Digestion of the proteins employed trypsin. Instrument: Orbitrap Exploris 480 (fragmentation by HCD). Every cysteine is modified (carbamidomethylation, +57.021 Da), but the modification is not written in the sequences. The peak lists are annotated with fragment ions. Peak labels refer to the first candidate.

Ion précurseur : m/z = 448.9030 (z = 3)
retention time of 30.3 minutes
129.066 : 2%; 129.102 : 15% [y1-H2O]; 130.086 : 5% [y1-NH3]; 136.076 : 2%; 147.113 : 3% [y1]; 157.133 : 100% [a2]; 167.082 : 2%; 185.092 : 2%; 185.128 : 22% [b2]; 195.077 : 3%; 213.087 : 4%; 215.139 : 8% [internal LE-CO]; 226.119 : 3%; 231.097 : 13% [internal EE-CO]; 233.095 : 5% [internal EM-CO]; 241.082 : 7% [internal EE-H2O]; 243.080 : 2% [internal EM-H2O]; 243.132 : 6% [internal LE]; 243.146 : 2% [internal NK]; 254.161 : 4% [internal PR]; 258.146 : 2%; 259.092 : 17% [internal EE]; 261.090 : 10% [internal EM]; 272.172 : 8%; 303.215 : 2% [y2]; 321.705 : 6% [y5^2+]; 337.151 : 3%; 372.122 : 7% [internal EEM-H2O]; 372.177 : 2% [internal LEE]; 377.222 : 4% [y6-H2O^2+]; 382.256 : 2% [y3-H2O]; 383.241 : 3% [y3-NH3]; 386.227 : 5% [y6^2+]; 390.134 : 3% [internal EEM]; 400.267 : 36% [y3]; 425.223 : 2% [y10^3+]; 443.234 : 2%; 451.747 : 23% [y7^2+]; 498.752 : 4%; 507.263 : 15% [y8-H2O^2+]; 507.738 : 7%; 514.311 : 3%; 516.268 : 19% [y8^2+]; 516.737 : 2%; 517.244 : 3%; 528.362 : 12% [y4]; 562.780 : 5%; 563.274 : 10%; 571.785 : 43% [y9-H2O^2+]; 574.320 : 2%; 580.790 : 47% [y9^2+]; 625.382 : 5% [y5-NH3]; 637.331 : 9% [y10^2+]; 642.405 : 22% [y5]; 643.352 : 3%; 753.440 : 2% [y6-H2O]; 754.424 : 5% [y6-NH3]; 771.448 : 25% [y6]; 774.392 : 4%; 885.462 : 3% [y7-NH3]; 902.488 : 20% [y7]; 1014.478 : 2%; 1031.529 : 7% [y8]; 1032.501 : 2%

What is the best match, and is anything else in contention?
ALEEMENKPRK
Posterior probability: 99%